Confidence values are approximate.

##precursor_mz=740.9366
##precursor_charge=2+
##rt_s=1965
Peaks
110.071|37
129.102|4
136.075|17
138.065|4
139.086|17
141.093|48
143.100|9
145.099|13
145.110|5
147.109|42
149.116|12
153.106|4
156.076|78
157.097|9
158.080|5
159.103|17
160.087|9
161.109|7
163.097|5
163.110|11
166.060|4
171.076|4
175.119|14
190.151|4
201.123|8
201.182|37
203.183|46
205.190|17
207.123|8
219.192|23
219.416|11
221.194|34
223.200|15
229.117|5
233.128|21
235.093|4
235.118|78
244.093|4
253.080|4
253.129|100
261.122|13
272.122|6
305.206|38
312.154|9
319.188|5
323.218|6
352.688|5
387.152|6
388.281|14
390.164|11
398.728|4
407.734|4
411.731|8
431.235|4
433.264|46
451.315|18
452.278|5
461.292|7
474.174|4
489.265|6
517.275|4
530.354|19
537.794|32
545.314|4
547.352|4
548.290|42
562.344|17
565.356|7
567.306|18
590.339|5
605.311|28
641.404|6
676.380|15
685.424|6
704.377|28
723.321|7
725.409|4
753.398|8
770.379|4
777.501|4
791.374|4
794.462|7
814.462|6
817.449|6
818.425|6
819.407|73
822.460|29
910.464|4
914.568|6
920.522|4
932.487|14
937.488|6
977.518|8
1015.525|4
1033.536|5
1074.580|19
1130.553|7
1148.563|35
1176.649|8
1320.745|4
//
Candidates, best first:
1. [iTRAQ8plex]-FDHLVNK[iTRAQ8plex] (confidence 0.80)
Peak labels:
immonium H 110.071
y1 451.315
b1 452.278
y2 565.356
b2 567.306
y4 777.501
b4 817.449
y5 914.568

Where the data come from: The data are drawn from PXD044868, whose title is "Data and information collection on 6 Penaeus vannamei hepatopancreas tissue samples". This sample is of Penaeus vannamei origin. Recorded for this sample: material: hepatopancreas; treatment: white spot syndrome virus infection; time: 12 h post infection. Digested with trypsin. Data were collected on Q Exactive HF.